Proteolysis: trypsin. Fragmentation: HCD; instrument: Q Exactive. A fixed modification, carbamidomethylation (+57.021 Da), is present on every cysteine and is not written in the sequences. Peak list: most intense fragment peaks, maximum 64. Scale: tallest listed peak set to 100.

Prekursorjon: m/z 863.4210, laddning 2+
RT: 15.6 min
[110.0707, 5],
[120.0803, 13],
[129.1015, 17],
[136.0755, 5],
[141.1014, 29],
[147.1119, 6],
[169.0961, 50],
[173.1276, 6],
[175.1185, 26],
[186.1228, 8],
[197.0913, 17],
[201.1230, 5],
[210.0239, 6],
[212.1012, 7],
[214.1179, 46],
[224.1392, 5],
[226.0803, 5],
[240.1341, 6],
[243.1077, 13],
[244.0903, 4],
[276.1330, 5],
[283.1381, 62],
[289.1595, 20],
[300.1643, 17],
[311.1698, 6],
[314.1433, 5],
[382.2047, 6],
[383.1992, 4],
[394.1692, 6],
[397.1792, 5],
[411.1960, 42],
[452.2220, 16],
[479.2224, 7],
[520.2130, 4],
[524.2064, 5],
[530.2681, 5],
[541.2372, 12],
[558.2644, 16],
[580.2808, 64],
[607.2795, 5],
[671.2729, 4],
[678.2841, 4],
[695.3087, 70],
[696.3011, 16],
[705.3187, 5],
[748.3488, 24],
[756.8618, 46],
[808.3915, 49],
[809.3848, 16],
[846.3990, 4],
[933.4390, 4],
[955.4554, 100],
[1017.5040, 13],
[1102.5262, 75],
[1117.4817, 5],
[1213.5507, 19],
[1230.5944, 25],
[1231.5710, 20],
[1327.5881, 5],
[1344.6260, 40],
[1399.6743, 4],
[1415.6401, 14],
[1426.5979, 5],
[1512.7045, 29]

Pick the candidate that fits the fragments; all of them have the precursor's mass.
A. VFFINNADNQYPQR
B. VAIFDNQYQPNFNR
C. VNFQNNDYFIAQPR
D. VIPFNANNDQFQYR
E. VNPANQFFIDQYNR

E, VNPANQFFIDQYNR. How many b and y ions match? 1 for A, 2 for B, 4 for C, 1 for D and 15 for E.

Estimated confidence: 99%
Peak labels: 120.0803 [F immonium] | 136.0755 [Y immonium] | 141.1014 [internal PA-CO] | 169.0961 [internal PA] | 175.1185 [y1] | 186.1228 [a2] | 197.0913 [b2-NH3] | 212.1012 [internal NP] | 214.1179 [b2] | 243.1077 [internal NQ] | 244.0903 [internal DQ] | 276.1330 [internal QF] | 283.1381 [internal NPA] | 289.1595 [y2] | 311.1698 [b3] | 314.1433 [internal ANQ] | 382.2047 [b4] | 397.1792 [internal NPAN] | 411.1960 [internal PANQ] | 452.2220 [y3] | 479.2224 [b5-NH3] | 558.2644 [internal PANQF] | 580.2808 [y4] | 607.2795 [b6-NH3] | 678.2841 [y5-NH3] | 695.3087 [y5] | 748.3488 [y12-NH3++] | 756.8618 [y12++] | 808.3915 [y6] | 955.4554 [y7] | 1102.5262 [y8] | 1213.5507 [y9-NH3] | 1230.5944 [y9] | 1327.5881 [y10-NH3] | 1344.6260 [y10] | 1512.7045 [y12]